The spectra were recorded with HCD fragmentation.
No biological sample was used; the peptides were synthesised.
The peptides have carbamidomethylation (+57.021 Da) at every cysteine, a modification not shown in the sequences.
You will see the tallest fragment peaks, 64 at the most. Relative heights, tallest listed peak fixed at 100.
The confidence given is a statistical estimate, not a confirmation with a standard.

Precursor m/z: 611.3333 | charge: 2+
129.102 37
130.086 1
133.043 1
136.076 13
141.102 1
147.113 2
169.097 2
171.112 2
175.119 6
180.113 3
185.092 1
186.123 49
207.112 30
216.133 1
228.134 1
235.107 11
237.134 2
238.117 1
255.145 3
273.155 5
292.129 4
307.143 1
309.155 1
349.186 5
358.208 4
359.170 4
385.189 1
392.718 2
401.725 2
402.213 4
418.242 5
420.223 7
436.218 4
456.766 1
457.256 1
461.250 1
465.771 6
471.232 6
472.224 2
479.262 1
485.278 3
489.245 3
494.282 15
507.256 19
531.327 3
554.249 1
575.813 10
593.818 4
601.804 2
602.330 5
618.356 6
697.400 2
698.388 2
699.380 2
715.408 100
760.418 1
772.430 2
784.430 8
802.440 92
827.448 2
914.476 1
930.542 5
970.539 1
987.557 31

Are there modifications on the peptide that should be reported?
None.

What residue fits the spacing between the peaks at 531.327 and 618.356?
The gap comes to 87.029. The residue that fits is serine (S), residue mass 87.032.

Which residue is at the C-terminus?
It is arginine (R).

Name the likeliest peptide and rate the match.
AYGKSPSLGSVR
Reliability: 99%

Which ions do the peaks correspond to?
y7 = 715.408, y8 = 802.440, int(GK) = 186.123, y10 = 987.557, a2 = 207.112, b5 = 507.256, y10^2 = 494.282, Y immonium = 136.076, b2 = 235.107, y11^2 = 575.813, y8-H2O = 784.430, b4 = 420.223, y9^2 = 465.771, y6 = 618.356, y1 = 175.119, y4 = 418.242, int(YGK) = 349.186, int(GKS) = 273.155, prec-H2O^2 = 602.330, y9 = 930.542, b3 = 292.129, y7^2 = 358.208, b4-H2O = 402.213, int(YGKS) = 436.218, int(GKS-H2O) = 255.145, y5 = 531.327, b5-H2O = 489.245, y10-H2O^2 = 485.278, y7-NH3 = 698.388, y8^2 = 401.725, y7-H2O = 697.400, int(LG) = 171.112, y8-H2O^2 = 392.718, y9-NH3^2 = 457.256, a5 = 479.262, y10-NH3 = 970.539, int(KS) = 216.133, y9-H2O^2 = 456.766, int(SP) = 185.092